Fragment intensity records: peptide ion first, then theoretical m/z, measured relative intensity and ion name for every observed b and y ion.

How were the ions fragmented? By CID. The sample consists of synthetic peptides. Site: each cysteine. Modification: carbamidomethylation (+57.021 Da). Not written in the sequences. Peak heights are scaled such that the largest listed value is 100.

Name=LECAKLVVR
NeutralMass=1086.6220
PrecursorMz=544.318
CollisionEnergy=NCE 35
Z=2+
| m/z | RelativeIntensity | ion |
| --- | --- | --- |
| 423.255 | 100 | y7^2 |
| 845.503 | 34 | y7 |
| 486.340 | 30 | y4 |
| 487.776 | 25 | y8^2 |
| 685.472 | 24 | y6 |
| 614.435 | 19 | y5 |
| 373.256 | 13 | y3 |
| 403.165 | 11 | b3 |
| 913.518 | 9 | b8 |
| 274.187 | 8 | y2 |
| 243.134 | 7 | b2 |
| 175.119 | 6 | y1 |
| 715.381 | 6 | b6 |
| 474.202 | 5 | b4 |
| 814.449 | 5 | b7 |
| 343.240 | 3 | y6^2 |
| 602.297 | 3 | b5 |
| 457.262 | 2 | b8^2 |
| 243.674 | 1 | y4^2 |
| 307.721 | 1 | y5^2 |
| 974.545 | 1 | y8 |

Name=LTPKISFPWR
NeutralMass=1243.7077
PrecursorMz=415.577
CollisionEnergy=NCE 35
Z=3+
| m/z | RelativeIntensity | ion |
| --- | --- | --- |
| 515.795 | 100 | y8^2 |
| 215.139 | 13 | b2 |
| 458.251 | 5 | y3 |
| 229.629 | 4 | y3^2 |
| 394.239 | 2 | b7^2 |
| 566.319 | 2 | y9^2 |

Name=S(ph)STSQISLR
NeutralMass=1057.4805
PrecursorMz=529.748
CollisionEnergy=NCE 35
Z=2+
| m/z | RelativeIntensity | ion |
| --- | --- | --- |
| 375.235 | 100 | y3 |
| 488.319 | 42 | y4 |
| 703.410 | 19 | y6 |
| 684.260 | 15 | b6 |
| 804.457 | 14 | y7 |
| 288.203 | 13 | y2 |
| 616.378 | 13 | y5 |
| 175.119 | 8 | y1 |
| 571.176 | 8 | b5 |
| 255.038 | 7 | b2 |
| 402.732 | 5 | y7^2 |
| 443.117 | 5 | b4 |
| 884.376 | 3 | b8 |
| 356.085 | 2 | b3 |
| 771.292 | 2 | b7 |
| 352.208 | 1 | y6^2 |